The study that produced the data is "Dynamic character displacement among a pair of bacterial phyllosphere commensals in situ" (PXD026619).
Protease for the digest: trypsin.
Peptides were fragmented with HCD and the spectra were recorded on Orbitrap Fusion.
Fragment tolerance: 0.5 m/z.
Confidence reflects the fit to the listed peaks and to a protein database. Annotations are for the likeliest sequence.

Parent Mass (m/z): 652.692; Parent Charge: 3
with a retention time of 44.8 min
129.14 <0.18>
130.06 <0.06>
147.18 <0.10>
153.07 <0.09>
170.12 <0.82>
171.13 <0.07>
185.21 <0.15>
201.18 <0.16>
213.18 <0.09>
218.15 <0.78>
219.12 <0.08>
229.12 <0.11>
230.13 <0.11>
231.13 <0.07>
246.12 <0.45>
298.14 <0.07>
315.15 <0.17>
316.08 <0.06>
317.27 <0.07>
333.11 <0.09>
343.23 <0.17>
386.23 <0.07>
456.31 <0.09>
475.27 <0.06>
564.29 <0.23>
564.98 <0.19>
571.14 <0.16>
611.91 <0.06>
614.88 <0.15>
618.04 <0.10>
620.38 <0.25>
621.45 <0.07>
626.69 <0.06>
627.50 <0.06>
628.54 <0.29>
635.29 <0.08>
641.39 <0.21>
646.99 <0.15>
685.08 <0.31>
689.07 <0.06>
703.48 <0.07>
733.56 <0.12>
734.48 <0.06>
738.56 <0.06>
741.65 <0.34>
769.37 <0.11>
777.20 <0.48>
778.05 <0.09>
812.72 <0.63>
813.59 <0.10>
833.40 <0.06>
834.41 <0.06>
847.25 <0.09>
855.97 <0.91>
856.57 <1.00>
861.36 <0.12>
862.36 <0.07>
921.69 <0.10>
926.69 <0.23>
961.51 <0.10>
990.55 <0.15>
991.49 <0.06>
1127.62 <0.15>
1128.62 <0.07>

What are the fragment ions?
- 855.97: y16++
- 218.15: y2
- 812.72: y15++
- 777.20: y14++
- 246.12: b2
- 741.65: y13++
- 685.08: y12++
- 628.54: y11++
- 620.38: y6
- 564.29: y10++
- 129.14: y1-H2O
- 315.15: b3-H2O
- 571.14: y16+++ or b6-NH3
- 201.18: y2-NH3
- 990.55: y9
- 614.88: y17+++
- 646.99: parent-H2O+++
- 1127.62: y10
- 733.56: y7
- 229.12: b2-NH3
- 147.18: y1
- 921.69: y17++
- 333.11: b3
- 621.45: y6 isotope
- 317.27: y3
- 386.23: b4-H2O
- 1128.62: y10 isotope
- 734.48: y7 isotope
- 475.27: b5
- 991.49: y9 isotope

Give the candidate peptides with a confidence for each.
NMSAALIKHEQITTTVAK
Estimated probability: 99%